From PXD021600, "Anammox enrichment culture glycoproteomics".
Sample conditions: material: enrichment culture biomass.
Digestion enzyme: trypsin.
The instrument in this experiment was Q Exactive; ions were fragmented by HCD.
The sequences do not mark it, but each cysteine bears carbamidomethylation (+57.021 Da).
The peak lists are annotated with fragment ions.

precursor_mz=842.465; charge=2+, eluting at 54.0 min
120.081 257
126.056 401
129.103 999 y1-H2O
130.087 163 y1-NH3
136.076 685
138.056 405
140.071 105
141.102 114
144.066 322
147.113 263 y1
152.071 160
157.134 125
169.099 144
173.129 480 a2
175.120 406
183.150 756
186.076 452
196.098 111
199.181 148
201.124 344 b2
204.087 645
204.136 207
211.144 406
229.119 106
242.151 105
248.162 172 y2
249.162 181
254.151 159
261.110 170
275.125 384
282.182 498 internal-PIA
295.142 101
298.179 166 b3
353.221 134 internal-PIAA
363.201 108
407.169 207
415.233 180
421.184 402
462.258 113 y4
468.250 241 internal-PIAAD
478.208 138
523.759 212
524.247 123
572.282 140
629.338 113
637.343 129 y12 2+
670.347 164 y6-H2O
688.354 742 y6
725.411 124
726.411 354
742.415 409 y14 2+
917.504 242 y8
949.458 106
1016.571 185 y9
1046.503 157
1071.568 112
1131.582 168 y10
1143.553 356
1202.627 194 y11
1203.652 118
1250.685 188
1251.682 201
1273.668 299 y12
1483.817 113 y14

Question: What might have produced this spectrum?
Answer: SLPIAADVTKPEDVTK, high

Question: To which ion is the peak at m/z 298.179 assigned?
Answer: Assignment for m/z 298.179: b3, i.e. the first 3 residues (SLP), charge 1+.